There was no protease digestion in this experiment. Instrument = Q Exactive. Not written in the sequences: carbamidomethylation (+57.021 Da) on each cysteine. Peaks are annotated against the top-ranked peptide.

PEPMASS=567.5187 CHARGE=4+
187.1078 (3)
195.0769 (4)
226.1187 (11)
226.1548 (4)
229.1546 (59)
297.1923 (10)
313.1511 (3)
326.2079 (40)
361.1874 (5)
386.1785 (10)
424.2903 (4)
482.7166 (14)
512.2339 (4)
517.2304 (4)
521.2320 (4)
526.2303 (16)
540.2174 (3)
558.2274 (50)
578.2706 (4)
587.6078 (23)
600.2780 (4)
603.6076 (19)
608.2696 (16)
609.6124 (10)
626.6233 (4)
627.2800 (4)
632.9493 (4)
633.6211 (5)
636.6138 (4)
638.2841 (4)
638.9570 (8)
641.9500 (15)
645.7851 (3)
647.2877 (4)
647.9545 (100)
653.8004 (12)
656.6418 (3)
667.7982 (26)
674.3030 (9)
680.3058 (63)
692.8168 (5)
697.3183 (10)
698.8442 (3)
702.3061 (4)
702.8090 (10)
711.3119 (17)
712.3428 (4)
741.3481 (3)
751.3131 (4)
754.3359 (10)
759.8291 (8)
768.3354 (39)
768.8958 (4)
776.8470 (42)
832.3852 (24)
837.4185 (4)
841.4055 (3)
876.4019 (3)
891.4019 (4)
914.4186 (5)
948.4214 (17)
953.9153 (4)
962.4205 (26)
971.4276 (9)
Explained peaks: 229.15 -> y2+, 326.21 -> y3+, 386.18 -> b3+, 558.23 -> b5+, 482.72 -> b8++, 526.23 -> b9++, 667.80 -> b11++, 711.31 -> b12++, 768.34 -> b13++, 832.39 -> b14++, 609.61 -> b15+++, 971.43 -> b16++, 647.95 -> b16+++, 680.31 -> b17+++, 540.22 -> b5-H2O+, 517.23 -> b9-H2O++, 702.31 -> b12-H2O++, 759.83 -> b13-NH3++, 962.42 -> b16-H2O++, 521.23 -> internal NKYD
Putative peptide: NRDGDSYRSPWSNKYDPPL
Confidence: 99%
Formula: C99H143N29O33
Theoretical neutral mass: 2266.0403 Da
Cleavages seen: 11 of 18
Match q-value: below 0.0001
Source protein: F-actin-capping protein subunit beta (Capzb, P47757)
Protein's organism: Mus musculus
Observed mass: 2266.046 Da
Residues the ladder does not order: N1-D3, G4-D5, S6-R8, P10-W11, P18-L19